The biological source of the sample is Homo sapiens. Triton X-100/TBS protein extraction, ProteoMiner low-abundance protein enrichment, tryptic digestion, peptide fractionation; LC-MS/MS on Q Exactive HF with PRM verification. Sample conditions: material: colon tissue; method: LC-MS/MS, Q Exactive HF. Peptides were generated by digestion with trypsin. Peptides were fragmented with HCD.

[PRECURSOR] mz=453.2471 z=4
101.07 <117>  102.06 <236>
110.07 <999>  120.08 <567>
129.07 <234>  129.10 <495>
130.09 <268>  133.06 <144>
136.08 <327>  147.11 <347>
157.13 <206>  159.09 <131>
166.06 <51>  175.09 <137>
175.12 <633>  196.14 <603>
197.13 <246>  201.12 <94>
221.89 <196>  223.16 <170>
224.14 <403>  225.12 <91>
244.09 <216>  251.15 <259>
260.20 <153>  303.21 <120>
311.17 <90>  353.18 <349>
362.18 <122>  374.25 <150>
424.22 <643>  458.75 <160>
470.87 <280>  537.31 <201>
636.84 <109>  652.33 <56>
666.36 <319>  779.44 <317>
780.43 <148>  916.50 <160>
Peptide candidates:
1) (pyro)-QLEAIDQLHLEYAKR, probability 0.90
Calculated monoisotopic mass: 1808.9421 Da
Precursor mass error: +9.5 ppm
Organism: Homo sapiens
Order not fixed by the main ion series: Q1-L2, E3-I5, D6-L8
Ion assignments: y1 (175.12), y2 (303.21), y3 (374.25), y4 (537.31), y5 (666.36), y6 (779.44), y7 (916.50), y7++ (458.75), y10++ (636.84), b2 (225.12), a2 (197.13), imm(Q) (101.07), imm(E) (102.06), imm(H) (110.07), imm(Y) (136.08)